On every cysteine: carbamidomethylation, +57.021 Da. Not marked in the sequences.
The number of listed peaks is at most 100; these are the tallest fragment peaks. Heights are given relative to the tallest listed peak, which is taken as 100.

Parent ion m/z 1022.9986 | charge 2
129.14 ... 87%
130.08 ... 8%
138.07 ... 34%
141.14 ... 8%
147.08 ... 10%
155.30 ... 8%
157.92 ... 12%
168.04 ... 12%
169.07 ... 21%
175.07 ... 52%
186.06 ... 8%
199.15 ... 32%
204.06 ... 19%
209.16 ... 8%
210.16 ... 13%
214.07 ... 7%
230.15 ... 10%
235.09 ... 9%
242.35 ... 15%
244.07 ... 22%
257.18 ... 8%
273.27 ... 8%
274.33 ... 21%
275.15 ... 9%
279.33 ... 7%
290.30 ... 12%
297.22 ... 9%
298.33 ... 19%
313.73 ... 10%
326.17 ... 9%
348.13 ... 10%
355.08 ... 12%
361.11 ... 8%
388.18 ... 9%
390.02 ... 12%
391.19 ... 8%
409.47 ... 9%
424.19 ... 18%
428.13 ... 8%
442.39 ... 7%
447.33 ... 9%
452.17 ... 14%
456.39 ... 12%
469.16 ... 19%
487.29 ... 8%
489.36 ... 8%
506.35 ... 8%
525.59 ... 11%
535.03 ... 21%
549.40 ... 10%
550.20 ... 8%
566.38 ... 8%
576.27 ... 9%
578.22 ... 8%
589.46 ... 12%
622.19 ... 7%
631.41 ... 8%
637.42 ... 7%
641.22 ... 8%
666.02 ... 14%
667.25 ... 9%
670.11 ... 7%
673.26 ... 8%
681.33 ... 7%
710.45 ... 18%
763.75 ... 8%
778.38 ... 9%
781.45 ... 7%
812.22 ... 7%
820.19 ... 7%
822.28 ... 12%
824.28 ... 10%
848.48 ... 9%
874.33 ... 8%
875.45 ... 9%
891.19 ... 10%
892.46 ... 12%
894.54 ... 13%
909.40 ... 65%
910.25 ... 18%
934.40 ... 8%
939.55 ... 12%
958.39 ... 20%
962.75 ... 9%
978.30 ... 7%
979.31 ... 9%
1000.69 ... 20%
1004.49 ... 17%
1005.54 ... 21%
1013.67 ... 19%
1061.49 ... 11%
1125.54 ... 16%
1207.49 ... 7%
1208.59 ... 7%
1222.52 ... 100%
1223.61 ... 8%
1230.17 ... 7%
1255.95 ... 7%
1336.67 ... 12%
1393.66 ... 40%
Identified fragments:
* 175.07 = y1 +R
* 290.30 = y2 +D
* 710.45 = y6
* 781.45 = y7 +A
* 909.40 = y8 +Q
* 1125.54 = y10 +TD
* 1222.52 = y11 +P
* 1336.67 = y12 +N
* 1393.66 = y13 +G
* 273.27 = y2-NH3
* 209.16 = b2-H2O
* 1004.49 = b10-NH3
* 199.15 = a2
* 681.33 = a7
* 910.25 = y8 M+1
* 1223.61 = y11 M+1
Ranking:
* ILKPAEGNPTDQAGFSEDR (prob. 99%)
Molecular formula: C87H137N25O32
Theoretical neutral mass: 2043.9861 Da
Precursor mass error: -1.7 ppm
Explained intensity: 29%
Cleavages seen: 9 of 18
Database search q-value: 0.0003
Protein match: Ankyrin repeat and LEM domain-containing protein 2 (ANKLE2, Q86XL3)
Location: 137-155
Residues whose order the peaks leave open: I1-E6, T10-D11, G14-E17

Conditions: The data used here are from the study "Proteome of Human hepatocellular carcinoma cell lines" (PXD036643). The sample comes from Homo sapiens. Experimental condition: run type: fraction series; strain: HCCLM3; material: cultured cells; health: hepatocellular carcinoma; medium: DMEM with 10% fetal bovine serum; extract: whole-cell lysate tryptic peptides, high-pH reversed-phase fractionated; fraction: 3. Cleaved with trypsin. MS instrument: Q Exactive HF | fragmentation: HCD. Fragments were measured at unit resolution, so match them within 0.5 m/z.